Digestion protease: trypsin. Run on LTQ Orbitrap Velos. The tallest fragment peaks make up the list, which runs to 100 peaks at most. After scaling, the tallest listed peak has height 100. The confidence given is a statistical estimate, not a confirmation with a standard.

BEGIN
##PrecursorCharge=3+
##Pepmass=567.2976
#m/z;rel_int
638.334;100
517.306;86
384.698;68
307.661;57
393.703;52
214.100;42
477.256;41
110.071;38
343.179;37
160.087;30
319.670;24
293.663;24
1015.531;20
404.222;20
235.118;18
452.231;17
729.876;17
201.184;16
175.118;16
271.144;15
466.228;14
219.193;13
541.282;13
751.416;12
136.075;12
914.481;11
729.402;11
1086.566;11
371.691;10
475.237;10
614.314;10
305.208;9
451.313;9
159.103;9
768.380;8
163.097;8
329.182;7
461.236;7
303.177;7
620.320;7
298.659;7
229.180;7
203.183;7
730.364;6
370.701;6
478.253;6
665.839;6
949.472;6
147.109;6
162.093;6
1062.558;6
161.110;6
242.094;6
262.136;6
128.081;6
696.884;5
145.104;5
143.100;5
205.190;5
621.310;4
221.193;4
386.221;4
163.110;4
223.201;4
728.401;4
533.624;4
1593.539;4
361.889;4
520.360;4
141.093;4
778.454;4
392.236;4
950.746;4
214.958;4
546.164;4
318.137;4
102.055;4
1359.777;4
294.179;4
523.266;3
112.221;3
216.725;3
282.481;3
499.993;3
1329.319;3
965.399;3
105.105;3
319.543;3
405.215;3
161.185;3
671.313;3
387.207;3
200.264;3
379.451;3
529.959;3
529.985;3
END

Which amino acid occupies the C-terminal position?
Arginine, symbol R.

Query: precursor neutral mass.
1698.871 Da, calculated as (m/z − 1.00728) × 3.

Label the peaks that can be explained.
y1 175.118; y3 303.177; y4 404.222; y5 541.282; y5^2+ 271.144; y6 638.334; y6^2+ 319.670; y7 751.416; y8 914.481; y9 1015.531; y10 1086.566; b2 477.256; b3 614.314; b3^2+ 307.661; b4^2+ 343.179; b5^2+ 393.703; b6 949.472; b6^2+ 475.237; b7 1062.558; y5-H2O 523.266; y5-H2O^2+ 262.136; y6-H2O 620.320; y6-NH3 621.310; b3-H2O^2+ 298.659; b5-H2O 768.380; b5-H2O^2+ 384.698; b6-H2O^2+ 466.228; int(PH) 235.118; immonium H 110.071; immonium Y 136.075

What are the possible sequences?
  (itraq8)-GDHATYLPHTAGR | 99%

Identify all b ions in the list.
b2, b3, b4, b5, b6 and b7.